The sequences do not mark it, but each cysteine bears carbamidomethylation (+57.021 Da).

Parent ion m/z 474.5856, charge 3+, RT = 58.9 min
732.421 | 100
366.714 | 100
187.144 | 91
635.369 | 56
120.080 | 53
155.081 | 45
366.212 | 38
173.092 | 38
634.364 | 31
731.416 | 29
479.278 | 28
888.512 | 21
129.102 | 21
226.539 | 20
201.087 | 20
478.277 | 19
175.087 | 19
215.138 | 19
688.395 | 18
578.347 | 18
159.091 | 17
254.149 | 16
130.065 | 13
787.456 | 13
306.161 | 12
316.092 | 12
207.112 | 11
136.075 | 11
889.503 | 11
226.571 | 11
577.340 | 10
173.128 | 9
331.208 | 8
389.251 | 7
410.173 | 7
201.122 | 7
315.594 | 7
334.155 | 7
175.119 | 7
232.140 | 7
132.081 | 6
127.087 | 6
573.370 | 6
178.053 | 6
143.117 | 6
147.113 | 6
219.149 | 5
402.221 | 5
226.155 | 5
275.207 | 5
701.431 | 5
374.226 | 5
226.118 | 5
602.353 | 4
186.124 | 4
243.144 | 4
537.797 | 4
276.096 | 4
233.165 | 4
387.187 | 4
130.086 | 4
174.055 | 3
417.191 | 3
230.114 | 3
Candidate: AEFWTVDAINKK - 99%
Modified residues: none
Chemical formula: C66H100N16O19
Cleavages seen: 9 of 11
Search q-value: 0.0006
From protein: ABC-type dipeptide transport system, periplasmic component (Ferpe_1837, H9UEE5)
Precursor neutral mass: 1420.735 Da
Specificity: one end was not made by the enzyme
Residues the ladder does not order: A1-E2, A8-I9
Labelled peaks: 120.080: imm F, 129.102: y_1-H2O, 130.086: y_1-NH3, 147.113: y_1, 159.091: imm W, 173.092: a_2, 201.087: b_2, 275.207: y_2, 389.251: y_3, 537.797: y_9^2+, 573.370: y_5, 688.395: y_6, 787.456: y_7, 888.512: y_8

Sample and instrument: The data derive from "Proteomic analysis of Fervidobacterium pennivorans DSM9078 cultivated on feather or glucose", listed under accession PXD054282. The material is from Fervidobacterium pennivorans DSM 9078. The protease used was trypsin. The mass spectrometer used for acquisition was Orbitrap Exploris 480.